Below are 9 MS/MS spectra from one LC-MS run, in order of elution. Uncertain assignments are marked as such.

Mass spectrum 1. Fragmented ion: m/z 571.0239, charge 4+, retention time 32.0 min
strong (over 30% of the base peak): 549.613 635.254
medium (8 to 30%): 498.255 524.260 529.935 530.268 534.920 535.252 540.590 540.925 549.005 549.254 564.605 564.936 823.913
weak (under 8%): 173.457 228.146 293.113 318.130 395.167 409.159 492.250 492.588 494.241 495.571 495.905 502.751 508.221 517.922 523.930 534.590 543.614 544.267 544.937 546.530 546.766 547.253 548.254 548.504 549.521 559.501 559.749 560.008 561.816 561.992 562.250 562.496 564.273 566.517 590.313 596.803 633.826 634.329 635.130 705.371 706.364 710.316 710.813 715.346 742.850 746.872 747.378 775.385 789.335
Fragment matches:
590.31 → y11²⁺
633.83 → y12²⁺ +S
746.87 → y14²⁺ +PE
498.26 → y14³⁺
775.39 → y15²⁺ +G
823.91 → y16²⁺ +P
549.61 → y16³⁺
228.15 → b2 +RA
409.16 → b3 +T[Phospho]
635.25 → b5 +PE
318.13 → b5²⁺
789.34 → b7 +PG
395.17 → b7²⁺
508.22 → b9²⁺ +PE
634.33 → b6-H3PO4
546.53 → precursor-H3PO4⁴⁺
566.52 → precursor-H2O⁴⁺
747.38 → y14²⁺+i
Leading candidate: RAT[Phospho]PEPGPESGQAPRGEHTVK
Estimated confidence: 85%
Molecular formula: C92H150N31O35P; Species: Mus musculus; Measured neutral mass: 2280.066 Da

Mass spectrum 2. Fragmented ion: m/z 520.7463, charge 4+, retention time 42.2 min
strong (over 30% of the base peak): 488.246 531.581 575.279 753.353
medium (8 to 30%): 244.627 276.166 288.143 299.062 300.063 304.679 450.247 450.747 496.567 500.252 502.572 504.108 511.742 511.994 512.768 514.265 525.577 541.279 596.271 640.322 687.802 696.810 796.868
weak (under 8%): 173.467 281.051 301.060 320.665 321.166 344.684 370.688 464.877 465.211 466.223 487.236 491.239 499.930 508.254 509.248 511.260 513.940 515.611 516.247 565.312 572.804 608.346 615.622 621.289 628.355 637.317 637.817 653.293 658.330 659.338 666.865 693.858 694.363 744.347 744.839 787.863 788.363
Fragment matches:
276.17 → y2 +TR
488.25 → y4 +PD
244.63 → y4²⁺
575.28 → y5 +S
288.14 → y5²⁺
344.68 → y6²⁺ +L
653.29 → b13²⁺
696.81 → b14²⁺ +S
464.88 → b14³⁺
753.35 → b15²⁺ +L
502.57 → b15³⁺
796.87 → b16²⁺ +S
531.58 → b16³⁺
687.80 → b14-H2O²⁺
744.35 → b15-H2O²⁺
744.84 → b15-NH3²⁺
787.86 → b16-H2O²⁺
516.25 → precursor-H2O⁴⁺
465.21 → b14³⁺+i
788.36 → b16-H2O²⁺+i
Leading candidate: LSQS[Formyl]VHHGASSEGSLSPDTR
Estimated confidence: 10%
Competing matches: LS[Formyl]QSVHHGASSEGSLSPDTR [10%]; LSQSVHHGAS[Formyl]SEGSLSPDTR [10%]; LSQSVHHGASS[Formyl]EGSLSPDTR [10%]
Measured neutral mass: 2078.956 Da

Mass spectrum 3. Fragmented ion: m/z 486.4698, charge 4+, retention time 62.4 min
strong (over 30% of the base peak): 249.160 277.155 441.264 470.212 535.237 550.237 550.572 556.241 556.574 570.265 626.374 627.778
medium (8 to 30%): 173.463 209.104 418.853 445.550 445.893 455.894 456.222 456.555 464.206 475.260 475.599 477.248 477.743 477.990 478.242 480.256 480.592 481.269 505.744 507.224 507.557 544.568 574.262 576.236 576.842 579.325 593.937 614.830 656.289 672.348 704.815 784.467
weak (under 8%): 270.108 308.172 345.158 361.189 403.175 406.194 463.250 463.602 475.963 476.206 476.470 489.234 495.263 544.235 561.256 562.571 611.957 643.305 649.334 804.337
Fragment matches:
505.74 → y8²⁺
570.27 → y9²⁺ +E
627.78 → y10²⁺ +D
418.85 → y10³⁺
656.29 → y11²⁺ +G
704.82 → y12²⁺ +P
470.21 → y12³⁺
556.24 → y14³⁺ +ET[Formyl]
593.94 → y15³⁺ +L
277.16 → b2 +YL
406.19 → b3 +E
535.24 → b4 +T[Formyl]
804.34 → b7 +PGD
561.26 → y9-H2O²⁺
249.16 → a2
270.11 → int. PGD
556.57 → y14³⁺+i
Leading candidate: YLET[Formyl]PGDENEHAHFQK
Estimated confidence: 90%
Molecular formula: C85H119N23O30; Species: Mus musculus; Measured neutral mass: 1941.850 Da

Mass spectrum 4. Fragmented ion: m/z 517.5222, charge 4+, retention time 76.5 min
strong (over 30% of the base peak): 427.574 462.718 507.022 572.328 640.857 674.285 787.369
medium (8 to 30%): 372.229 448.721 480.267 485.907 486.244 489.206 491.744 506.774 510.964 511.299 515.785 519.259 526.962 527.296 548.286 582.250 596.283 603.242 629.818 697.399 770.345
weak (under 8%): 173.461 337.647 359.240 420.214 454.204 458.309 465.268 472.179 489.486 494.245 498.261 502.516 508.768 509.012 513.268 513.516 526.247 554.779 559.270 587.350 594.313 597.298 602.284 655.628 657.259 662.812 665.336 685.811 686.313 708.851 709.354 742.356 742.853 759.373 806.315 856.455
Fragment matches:
359.24 → y3 +IAR
458.31 → y4 +V
587.35 → y5 +E
372.23 → y6²⁺ +R
480.27 → y8²⁺ +SE
515.79 → y9²⁺ +A
572.33 → y10²⁺ +L
640.86 → y11²⁺ +H
427.57 → y11³⁺
697.40 → y12²⁺ +L
465.27 → y12³⁺
526.96 → y14³⁺ +NA
594.31 → y16³⁺ +SD
489.21 → b4
603.24 → b5 +N
674.29 → b6 +A
337.65 → b6²⁺
787.37 → b7 +L
462.72 → b8²⁺ +H
519.26 → b9²⁺ +L
554.78 → b10²⁺ +A
662.81 → b12²⁺ +SE
494.25 → b13³⁺ +R
472.18 → b4-NH3
657.26 → b6-NH3
770.35 → b7-NH3
454.20 → b8-NH3²⁺
759.37 → a7
513.27 → precursor-NH3⁴⁺
513.52 → precursor-NH3⁴⁺+i
527.30 → y14³⁺+i
Leading candidate: [Carbamyl]-SRSDNALHLASEREVIAR
Estimated confidence: 75%
Measured neutral mass: 2066.060 Da

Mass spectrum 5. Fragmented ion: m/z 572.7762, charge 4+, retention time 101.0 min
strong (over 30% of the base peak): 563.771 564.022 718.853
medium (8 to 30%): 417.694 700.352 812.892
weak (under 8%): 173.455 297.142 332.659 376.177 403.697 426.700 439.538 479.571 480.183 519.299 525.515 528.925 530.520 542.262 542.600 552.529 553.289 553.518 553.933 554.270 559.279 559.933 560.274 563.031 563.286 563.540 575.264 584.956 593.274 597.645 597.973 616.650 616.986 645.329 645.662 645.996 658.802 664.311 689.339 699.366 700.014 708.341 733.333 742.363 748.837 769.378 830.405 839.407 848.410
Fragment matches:
718.85 → y11²⁺
479.57 → y11³⁺
769.38 → y12²⁺ +T
812.89 → y13²⁺ +S
542.26 → y13³⁺
848.41 → y14²⁺ +A
593.27 → b6
664.31 → b7 +A
839.41 → y14-H2O²⁺
575.26 → b6-H2O
733.33 → b8-H2O
542.60 → y13³⁺+i
Leading candidate: FGGSMLASTPEFYQVC[Carbamidomethyl]HTKK
Estimated confidence: 90%
Molecular formula: C102H154N26O30S2; Species: Mus musculus; Measured neutral mass: 2287.076 Da

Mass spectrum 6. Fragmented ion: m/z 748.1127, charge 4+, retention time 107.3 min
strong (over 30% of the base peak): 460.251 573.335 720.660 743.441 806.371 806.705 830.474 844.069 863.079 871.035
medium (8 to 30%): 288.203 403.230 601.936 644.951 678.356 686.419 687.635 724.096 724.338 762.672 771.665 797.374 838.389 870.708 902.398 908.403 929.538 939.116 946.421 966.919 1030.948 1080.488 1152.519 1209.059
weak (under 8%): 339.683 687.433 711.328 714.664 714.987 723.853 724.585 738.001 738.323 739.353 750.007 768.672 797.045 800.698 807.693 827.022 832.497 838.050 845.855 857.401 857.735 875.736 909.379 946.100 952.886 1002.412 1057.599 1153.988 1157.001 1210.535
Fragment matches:
288.20 → y2 +LR
403.23 → y3 +N[Deamidated]
460.25 → y4 +G
573.34 → y5 +I
686.42 → y6 +I
743.44 → y7 +G
830.47 → y8 +S
929.54 → y9 +V
1057.60 → y10 +Q
845.86 → b14²⁺
902.40 → b15²⁺ +L
601.94 → b15³⁺
966.92 → b16²⁺ +E
644.95 → b16³⁺
1030.95 → b17²⁺ +Q
687.64 → b17³⁺
1080.49 → b18²⁺ +V
720.66 → b18³⁺
1152.52 → b20²⁺ +SG
768.67 → b20³⁺
1209.06 → b21²⁺ +I
806.37 → b21³⁺
844.07 → b22³⁺ +I
863.08 → b23³⁺ +G
939.12 → b25³⁺ +N[Deamidated]L
806.71 → b21³⁺+i
Leading candidate: RVTNDARENEM[Oxidation]DENLEQVSGIIGN[Deamidated]LR
Estimated confidence: 90%
Molecular formula: C120H201N39O48S; Species: Mus musculus; Measured neutral mass: 2988.422 Da

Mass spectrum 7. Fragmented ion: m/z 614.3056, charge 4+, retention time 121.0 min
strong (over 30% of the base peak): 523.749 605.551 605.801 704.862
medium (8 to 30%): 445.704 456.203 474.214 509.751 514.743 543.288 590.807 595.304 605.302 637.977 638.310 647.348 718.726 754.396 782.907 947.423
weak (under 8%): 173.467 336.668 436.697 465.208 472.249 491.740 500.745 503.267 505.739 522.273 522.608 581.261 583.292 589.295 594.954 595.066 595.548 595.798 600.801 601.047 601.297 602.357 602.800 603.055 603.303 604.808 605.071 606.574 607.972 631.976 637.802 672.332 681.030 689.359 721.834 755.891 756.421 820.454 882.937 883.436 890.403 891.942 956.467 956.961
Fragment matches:
590.81 → y11²⁺
647.35 → y12²⁺ +L
704.86 → y13²⁺ +D
754.40 → y14²⁺ +V
503.27 → y14³⁺
782.91 → y15²⁺ +G
522.27 → y15³⁺
891.94 → y16²⁺ +W[Dioxidation]
956.47 → y17²⁺ +E
637.98 → y17³⁺
472.25 → b4
543.29 → b5 +A
672.33 → b6 +E
336.67 → b6²⁺
890.40 → b7 +W[Dioxidation]
445.70 → b7²⁺
947.42 → b8 +G
474.21 → b8²⁺
523.75 → b9²⁺ +V
581.26 → b10²⁺ +D
637.80 → b11²⁺ +L
882.94 → y16-H2O²⁺
883.44 → y16-NH3²⁺
436.70 → b7-H2O²⁺
465.21 → b8-H2O²⁺
514.74 → b9-H2O²⁺
522.61 → y15³⁺+i
638.31 → y17³⁺+i
956.96 → y17²⁺+i
Leading candidate: RIDSAEW[Dioxidation]GVDLPSVEAQLGSHR
Estimated confidence: 40%
Measured neutral mass: 2453.193 Da

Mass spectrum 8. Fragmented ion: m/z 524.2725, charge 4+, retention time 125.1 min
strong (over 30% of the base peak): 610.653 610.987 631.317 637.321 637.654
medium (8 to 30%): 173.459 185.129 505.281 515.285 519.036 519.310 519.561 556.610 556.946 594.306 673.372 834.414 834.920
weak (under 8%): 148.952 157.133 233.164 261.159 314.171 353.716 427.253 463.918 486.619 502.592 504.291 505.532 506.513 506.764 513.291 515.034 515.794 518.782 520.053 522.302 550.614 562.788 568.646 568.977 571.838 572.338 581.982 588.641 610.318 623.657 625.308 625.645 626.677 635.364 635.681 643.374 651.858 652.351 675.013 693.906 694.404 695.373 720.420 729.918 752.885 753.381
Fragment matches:
571.84 → y9²⁺
651.86 → y10²⁺ +C[Carbamidomethyl]
695.37 → y11²⁺ +S
463.92 → y11³⁺
752.89 → y12²⁺ +D
834.41 → y13²⁺ +Y
556.61 → y13³⁺
594.31 → y14³⁺ +I
637.32 → y15³⁺ +E
675.01 → y16³⁺ +L
506.51 → y16⁴⁺
185.13 → b2 +AL
314.17 → b3 +E
427.25 → b4 +I
519.31 → y8-H2O²⁺
157.13 → a2
506.76 → y16⁴⁺+i
556.95 → y13³⁺+i
572.34 → y9²⁺+i
637.65 → y15³⁺+i
753.38 → y12²⁺+i
834.92 → y13²⁺+i
Leading candidate: ALEIYDSC[Carbamidomethyl]SLLLHRFEK
Estimated confidence: 99%
Molecular formula: C94H148N24O28S; Species: Mus musculus; Measured neutral mass: 2093.061 Da

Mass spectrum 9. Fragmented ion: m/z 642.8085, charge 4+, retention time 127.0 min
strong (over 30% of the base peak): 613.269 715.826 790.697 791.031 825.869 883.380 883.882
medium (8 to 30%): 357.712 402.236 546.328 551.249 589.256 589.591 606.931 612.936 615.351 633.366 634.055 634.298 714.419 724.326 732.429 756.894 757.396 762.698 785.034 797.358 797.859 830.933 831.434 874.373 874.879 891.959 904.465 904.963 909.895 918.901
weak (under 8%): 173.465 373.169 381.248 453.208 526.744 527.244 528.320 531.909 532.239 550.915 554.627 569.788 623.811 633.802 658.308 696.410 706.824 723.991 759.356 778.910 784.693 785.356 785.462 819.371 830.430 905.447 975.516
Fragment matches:
658.31 → y11²⁺
715.83 → y12²⁺ +S[Formyl]
797.36 → y13²⁺ +Y
531.91 → y13³⁺
825.87 → y14²⁺ +G
550.92 → y14³⁺
883.38 → y15²⁺ +D
589.26 → y15³⁺
918.90 → y16²⁺ +A
612.94 → y16³⁺
723.99 → y19³⁺ +FSV
790.70 → y21³⁺ +TV
546.33 → b5
633.37 → b6 +S
732.43 → b7 +V
975.52 → b10 +ADG
706.82 → y12-H2O²⁺
874.37 → y15-H2O²⁺
909.90 → y16-H2O²⁺
381.25 → b4-H2O
528.32 → b5-H2O
615.35 → b6-H2O
714.42 → b7-H2O
785.46 → b8-H2O
373.17 → int. SVAD
532.24 → y13³⁺+i
551.25 → y14³⁺+i
589.59 → y15³⁺+i
613.27 → y16³⁺+i
724.33 → y19³⁺+i
791.03 → y21³⁺+i
797.86 → y13²⁺+i
874.88 → y15-H2O²⁺+i
883.88 → y15²⁺+i
Leading candidate: VVTVFSVADGYS[Formyl]ENNVFYGHHAK
Estimated confidence: 35%
Measured neutral mass: 2567.205 Da

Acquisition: Taxonomy: Mus musculus. Cross-linking mass spectrometry with the MS-cleavable cross-linker DSSO was used to map protein-protein interactions and complex architecture in synaptosome and microsome fractions from mouse hippocampus and cerebellum. Each preparation was fractionated by strong cation exchange and the later, higher-charged fractions were analysed by LC-MS. The sample: run type: fraction series; strain: C57BL/6; material: hippocampus; extract: synaptosome fraction; treatment: DSSO cross-linking; fraction: SCX fraction 19. Protein digestion was performed with trypsin. Instrument and fragmentation method: LTQ Orbitrap Elite, CID.